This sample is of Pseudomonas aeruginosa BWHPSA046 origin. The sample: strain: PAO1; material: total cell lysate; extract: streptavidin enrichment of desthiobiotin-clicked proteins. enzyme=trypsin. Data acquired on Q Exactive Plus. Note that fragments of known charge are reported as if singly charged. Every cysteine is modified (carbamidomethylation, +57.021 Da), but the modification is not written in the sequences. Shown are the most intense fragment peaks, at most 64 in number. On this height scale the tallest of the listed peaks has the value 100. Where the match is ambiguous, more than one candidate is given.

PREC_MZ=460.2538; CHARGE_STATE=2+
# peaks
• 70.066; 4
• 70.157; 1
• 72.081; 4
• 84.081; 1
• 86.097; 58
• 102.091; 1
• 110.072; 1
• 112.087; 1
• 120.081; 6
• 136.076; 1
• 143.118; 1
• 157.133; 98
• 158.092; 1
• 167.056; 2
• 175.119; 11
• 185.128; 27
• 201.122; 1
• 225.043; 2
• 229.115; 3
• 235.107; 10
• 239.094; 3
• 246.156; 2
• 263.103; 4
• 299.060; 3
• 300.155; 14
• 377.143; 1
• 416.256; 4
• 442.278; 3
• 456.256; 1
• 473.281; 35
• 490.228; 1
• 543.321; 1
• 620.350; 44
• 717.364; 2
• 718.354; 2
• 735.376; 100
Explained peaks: {"immonium L/I": 86.097, "immonium R-NH3": 112.087, "immonium F": 120.081, "a2+": 157.133, "y1-NH3+": 158.092, "y1+": 175.119, "b2+": 185.128, "internal DF-CO": 235.107, "y2+": 246.156, "internal DF": 263.103, "b3+": 300.155, "internal DFGG": 377.143, "y4+": 416.256, "y5-NH3+": 456.256, "y5+": 473.281, "y6+": 620.350, "y7-H2O+": 717.364, "y7-NH3+": 718.354, "y7+": 735.376}
Best hit: AIDFGGLAR
Est. probability: 99%
Calculated monoisotopic mass: 918.4923 Da; Error: +0.8 ppm; Share of listed intensity explained: 92%; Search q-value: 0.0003; Precursor neutral mass: 918.493 Da; Order not fixed by the main ion series: A1-I2, G6-L7